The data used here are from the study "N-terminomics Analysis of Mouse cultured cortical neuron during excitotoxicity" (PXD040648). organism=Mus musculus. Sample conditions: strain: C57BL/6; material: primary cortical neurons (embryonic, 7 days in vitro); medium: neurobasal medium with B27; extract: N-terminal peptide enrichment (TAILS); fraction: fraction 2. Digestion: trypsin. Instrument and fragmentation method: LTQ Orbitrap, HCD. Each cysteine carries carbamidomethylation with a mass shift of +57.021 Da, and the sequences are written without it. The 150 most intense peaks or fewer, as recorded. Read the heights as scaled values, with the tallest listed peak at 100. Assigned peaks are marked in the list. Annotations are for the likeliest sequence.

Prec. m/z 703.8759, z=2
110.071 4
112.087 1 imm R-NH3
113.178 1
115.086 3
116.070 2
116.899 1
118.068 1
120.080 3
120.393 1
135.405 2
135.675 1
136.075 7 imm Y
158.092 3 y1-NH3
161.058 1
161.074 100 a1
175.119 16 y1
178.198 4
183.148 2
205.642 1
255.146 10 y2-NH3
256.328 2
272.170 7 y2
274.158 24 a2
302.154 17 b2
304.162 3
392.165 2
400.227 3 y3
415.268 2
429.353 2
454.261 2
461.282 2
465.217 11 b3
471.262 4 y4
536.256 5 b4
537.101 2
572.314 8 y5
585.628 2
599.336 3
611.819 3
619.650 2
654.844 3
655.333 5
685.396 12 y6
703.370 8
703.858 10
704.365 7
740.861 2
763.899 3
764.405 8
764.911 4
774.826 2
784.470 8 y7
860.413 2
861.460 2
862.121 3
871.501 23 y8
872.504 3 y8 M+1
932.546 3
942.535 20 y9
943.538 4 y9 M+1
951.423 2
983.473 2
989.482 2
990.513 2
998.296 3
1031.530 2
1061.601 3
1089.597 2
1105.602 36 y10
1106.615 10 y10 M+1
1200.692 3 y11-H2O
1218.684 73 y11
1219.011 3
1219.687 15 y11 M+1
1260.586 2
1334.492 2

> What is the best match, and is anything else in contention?
[Dimethyl]-CLYASVLTAQPR
Chance of being right: 90%